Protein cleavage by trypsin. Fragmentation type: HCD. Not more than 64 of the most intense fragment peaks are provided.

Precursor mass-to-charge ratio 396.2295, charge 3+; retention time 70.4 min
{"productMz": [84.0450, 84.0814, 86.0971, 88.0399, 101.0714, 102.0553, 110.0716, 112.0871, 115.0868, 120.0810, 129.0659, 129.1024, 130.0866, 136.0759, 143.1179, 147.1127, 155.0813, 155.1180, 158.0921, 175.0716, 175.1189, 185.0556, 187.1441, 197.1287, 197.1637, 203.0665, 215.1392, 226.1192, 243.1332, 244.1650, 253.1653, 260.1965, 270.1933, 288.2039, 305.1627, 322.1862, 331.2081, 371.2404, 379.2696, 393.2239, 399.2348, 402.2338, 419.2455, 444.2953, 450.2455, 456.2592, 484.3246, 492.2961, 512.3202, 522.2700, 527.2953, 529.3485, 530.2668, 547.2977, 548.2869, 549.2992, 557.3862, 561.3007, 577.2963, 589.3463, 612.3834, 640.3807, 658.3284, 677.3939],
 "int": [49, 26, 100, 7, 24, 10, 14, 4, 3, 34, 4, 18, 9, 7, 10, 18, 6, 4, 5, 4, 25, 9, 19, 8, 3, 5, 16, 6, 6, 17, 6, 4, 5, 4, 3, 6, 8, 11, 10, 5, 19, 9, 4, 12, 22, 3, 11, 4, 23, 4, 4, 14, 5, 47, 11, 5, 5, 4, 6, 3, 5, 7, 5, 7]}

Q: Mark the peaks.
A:
  175.1189 y1 +R
  322.1862 y2 +F
  393.2239 y3 +A
  450.2455 y4 +G
  547.2977 y5 +P
  270.1933 b2 +IR
  399.2348 b3 +E
  512.3202 b4 +I
  640.3807 b5 +Q
  158.0921 y1-NH3
  305.1627 y2-NH3
  530.2668 y5-NH3
  658.3284 y6-NH3
  253.1653 b2-NH3
  371.2404 a3
  484.3246 a4
  612.3834 a5
  129.0659 internal GA
  155.0813 internal PG
  215.1392 internal EI-CO
  226.1192 internal QP
  243.1332 internal EI
  527.2953 internal REIQ
  84.0450 Imm-E-H2O
  86.0971 Imm-L/I
  101.0714 Imm-Q
  102.0553 Imm-E
  112.0871 Imm-R-NH3
  120.0810 Imm-F

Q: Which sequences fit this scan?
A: IREIQPGAFR (very high)

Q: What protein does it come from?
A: Peroxidasin homolog (PXDN, Q92626), residues 74 to 83.

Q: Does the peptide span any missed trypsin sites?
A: Missed cleavage count: 1; located after R2.

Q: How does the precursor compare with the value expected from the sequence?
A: The calculated m/z equals 396.2279; accordingly, the error equals +4.1 ppm.